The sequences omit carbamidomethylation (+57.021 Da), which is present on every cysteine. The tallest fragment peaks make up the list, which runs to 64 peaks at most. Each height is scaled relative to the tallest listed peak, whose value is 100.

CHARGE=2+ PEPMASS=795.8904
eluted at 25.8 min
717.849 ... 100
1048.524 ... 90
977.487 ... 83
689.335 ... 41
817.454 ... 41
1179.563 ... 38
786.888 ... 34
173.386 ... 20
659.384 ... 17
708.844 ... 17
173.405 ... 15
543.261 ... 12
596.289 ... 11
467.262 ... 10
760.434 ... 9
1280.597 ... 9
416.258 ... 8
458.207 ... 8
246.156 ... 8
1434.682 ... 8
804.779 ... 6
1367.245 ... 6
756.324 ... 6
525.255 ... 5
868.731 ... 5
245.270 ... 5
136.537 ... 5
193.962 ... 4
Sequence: GVGPTMACGTGSVAVAR - confident, 99%
Mass error: +0.5 ppm; Intensity explained: 85%; Backbone bonds with an ion: 10 of 16; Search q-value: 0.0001; Organism: Ferrimicrobium acidiphilum; Observed mass: 1589.766 Da
Fragment assignments: 717.85 y15++, 1048.52 y11, 977.49 y10, 689.34 y14++, 817.45 y9, 1179.56 y12, 786.89 prec-H2O++, 659.38 y7, 708.84 y15-H2O++, 543.26 b6, 596.29 b7-H2O, 760.43 y8, 416.26 y4, 246.16 y2, 1434.68 y15, 756.32 b8-H2O, 525.26 b6-H2O

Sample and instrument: Taxon: Ferrimicrobium acidiphilum DSM 19497. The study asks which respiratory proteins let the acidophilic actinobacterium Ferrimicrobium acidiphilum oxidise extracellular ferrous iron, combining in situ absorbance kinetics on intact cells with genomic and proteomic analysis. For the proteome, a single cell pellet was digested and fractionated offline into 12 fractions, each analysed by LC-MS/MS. Recorded for this sample: run type: fraction series; strain: DSM 19497; material: cells; fraction: basic reverse phase fraction 08. The peptides come from proteins digested with trypsin. The mass spectrometer used was Orbitrap Fusion, with HCD as the fragmentation method.